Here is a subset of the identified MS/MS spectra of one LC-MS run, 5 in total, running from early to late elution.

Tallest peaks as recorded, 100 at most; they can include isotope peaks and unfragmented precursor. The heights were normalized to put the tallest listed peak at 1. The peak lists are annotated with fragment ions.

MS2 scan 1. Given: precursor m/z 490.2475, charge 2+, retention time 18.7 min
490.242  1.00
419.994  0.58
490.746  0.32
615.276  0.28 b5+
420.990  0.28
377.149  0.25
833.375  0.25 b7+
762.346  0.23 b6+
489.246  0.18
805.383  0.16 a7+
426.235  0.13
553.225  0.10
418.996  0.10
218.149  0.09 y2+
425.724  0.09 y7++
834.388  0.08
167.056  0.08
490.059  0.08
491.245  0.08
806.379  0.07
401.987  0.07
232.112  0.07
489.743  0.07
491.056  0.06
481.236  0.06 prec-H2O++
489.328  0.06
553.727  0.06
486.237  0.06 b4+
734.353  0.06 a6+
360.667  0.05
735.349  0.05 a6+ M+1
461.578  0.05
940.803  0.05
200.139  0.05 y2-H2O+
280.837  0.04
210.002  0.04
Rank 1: ERAEEFAK
How sure: 0.98
Not ruled out: none close
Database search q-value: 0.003
Source protein: Aldehyde dehydrogenase (aldH1, O66573)
Position in protein: 76-83

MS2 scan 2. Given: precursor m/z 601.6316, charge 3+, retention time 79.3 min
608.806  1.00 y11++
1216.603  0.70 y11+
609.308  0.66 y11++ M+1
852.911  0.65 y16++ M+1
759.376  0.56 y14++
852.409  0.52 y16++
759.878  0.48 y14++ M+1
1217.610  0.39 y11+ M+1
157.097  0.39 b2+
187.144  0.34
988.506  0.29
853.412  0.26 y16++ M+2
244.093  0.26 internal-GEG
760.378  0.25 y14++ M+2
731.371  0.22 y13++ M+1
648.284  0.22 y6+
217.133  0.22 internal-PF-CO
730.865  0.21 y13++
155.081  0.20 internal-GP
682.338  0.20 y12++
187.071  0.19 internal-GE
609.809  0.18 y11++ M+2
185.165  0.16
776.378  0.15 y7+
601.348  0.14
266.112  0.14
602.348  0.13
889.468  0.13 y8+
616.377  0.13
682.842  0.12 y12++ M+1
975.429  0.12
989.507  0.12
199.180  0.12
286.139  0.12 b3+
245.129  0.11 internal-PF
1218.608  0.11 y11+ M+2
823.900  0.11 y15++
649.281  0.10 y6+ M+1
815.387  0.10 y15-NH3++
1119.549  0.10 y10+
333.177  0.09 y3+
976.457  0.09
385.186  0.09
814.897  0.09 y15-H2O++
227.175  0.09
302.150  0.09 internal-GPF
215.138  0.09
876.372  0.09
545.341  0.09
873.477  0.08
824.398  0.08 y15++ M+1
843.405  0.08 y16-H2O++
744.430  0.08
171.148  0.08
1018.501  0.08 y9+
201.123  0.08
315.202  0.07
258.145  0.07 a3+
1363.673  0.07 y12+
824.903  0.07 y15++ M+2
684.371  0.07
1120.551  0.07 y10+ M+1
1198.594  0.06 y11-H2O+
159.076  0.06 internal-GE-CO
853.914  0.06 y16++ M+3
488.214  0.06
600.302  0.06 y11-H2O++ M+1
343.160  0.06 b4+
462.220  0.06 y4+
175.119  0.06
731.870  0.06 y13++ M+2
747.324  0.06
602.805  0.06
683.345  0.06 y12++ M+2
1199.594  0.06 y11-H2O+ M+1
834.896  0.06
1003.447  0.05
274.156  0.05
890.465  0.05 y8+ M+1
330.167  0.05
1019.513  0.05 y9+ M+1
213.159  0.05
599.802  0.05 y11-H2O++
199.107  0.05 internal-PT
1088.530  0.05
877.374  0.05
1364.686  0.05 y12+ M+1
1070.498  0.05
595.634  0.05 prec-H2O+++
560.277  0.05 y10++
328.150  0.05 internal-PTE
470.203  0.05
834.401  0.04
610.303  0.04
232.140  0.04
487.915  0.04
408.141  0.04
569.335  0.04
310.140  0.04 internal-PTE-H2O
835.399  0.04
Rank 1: VGEGPFPTELKGEEGEK
How sure: 0.99
Not ruled out: none close
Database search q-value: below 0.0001
Source protein: Adenylosuccinate synthetase (purA, O67321)
Position in protein: 270-286

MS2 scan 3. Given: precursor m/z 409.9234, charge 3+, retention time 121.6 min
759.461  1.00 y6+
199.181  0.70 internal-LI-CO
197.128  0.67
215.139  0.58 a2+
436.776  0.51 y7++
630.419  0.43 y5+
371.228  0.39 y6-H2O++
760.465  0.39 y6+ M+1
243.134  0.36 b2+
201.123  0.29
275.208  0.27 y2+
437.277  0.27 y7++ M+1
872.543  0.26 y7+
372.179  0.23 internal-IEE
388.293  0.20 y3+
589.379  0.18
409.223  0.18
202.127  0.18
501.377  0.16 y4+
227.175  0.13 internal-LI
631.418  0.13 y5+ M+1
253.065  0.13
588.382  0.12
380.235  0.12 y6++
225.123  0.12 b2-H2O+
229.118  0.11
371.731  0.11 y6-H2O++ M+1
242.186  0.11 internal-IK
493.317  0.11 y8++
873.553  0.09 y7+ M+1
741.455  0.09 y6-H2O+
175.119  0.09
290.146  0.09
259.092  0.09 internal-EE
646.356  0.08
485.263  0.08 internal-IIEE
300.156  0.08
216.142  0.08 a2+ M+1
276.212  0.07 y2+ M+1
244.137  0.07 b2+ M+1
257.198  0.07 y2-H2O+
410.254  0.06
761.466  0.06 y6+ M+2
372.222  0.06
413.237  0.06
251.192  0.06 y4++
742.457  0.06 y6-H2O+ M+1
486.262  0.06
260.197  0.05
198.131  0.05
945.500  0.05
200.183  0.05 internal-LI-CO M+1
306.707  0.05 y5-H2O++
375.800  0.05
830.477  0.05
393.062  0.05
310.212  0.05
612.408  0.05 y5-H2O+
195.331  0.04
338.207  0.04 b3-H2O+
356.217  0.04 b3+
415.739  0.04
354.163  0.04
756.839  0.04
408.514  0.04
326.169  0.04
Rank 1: ELIIEEIIKK
How sure: 0.99
Not ruled out: none close
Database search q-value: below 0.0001
Source protein: S-adenosylmethionine synthase (metK, O67222)
Position in protein: 195-204

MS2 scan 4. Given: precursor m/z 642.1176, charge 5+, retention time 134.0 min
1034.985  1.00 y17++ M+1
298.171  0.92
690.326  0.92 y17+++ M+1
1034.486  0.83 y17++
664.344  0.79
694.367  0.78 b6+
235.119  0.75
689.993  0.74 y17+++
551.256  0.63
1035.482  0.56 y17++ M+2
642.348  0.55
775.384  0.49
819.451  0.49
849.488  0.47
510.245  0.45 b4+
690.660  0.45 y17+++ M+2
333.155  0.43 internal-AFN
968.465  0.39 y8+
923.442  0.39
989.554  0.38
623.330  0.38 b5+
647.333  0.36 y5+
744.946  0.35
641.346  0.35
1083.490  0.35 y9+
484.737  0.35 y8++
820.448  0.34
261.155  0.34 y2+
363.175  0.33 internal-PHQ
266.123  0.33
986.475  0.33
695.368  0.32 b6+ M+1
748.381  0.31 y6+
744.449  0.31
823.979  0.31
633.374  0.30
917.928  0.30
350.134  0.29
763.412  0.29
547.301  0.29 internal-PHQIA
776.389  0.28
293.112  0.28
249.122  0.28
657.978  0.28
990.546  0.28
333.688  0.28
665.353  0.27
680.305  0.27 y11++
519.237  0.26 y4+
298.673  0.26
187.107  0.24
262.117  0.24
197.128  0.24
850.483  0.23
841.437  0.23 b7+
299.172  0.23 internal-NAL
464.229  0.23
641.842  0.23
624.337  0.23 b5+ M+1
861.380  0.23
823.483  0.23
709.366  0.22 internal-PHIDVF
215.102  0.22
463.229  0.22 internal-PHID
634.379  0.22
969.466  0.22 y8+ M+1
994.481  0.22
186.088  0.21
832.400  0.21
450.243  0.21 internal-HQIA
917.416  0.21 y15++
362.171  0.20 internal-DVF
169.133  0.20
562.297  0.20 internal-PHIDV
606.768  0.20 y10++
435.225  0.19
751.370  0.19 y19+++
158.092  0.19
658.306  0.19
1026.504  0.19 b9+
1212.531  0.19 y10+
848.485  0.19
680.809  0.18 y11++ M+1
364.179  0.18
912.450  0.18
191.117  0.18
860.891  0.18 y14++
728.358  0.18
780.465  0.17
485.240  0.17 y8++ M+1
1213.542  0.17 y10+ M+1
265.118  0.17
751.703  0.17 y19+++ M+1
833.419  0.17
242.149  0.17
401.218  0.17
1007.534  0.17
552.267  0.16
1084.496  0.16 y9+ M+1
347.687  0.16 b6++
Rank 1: FPHQIAFNALPHIDVFFEDGYTKEENK
How sure: 0.99
Not ruled out: none close
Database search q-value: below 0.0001
Source protein: Aspartate-semialdehyde dehydrogenase (asd, O67716)
Position in protein: 190-216

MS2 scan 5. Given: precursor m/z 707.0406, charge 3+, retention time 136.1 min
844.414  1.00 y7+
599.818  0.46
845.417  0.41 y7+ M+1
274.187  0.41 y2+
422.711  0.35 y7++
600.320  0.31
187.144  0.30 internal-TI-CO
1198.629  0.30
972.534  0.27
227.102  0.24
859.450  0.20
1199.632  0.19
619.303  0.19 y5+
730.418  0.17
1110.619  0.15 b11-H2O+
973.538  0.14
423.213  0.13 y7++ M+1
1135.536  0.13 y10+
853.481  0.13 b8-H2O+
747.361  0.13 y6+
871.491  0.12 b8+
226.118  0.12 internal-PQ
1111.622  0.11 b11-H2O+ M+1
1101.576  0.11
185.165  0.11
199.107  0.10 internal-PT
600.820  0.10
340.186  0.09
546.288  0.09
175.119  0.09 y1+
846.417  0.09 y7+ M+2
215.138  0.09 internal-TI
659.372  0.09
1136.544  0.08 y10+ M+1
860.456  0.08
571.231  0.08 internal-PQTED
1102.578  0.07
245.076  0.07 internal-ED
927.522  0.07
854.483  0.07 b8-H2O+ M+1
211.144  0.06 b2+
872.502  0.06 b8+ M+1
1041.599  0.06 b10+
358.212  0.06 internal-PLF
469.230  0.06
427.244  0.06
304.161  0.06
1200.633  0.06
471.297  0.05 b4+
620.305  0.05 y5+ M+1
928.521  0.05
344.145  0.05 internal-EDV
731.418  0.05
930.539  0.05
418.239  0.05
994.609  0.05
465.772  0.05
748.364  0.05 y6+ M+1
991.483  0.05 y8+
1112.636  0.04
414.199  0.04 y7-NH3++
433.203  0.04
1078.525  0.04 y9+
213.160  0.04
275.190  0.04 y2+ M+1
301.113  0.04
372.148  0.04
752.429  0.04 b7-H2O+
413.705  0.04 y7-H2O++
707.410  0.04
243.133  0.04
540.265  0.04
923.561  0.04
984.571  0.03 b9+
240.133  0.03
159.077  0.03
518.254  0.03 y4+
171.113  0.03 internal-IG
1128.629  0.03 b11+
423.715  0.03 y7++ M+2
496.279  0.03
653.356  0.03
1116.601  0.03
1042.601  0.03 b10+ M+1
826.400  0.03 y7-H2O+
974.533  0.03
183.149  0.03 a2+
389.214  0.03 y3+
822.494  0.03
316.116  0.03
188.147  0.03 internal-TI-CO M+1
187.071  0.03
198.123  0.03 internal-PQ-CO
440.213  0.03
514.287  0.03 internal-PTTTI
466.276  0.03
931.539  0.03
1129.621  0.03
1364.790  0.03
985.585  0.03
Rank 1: LPLFPTTTIGSFPQTEDVR
How sure: 0.99
Not ruled out: none close
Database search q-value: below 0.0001
Source protein: 5-methyltetrahydropteroyltriglutamate--homocysteine methyltransferase (metE, O67606)
Position in protein: 426-444

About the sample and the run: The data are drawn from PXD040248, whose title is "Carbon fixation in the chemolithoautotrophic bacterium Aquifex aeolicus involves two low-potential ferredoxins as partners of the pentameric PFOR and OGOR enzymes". The sample under study is from Aquifex aeolicus. Recorded for this sample: strain: VF5; material: cells; medium: SME mineral medium with thiosulfate under H2/CO2; time: late exponential phase; extract: total protein extract (5% SDS), S-Trap digestion. Protease: trypsin. Instrument used: Q Exactive. Fragmentation used: HCD.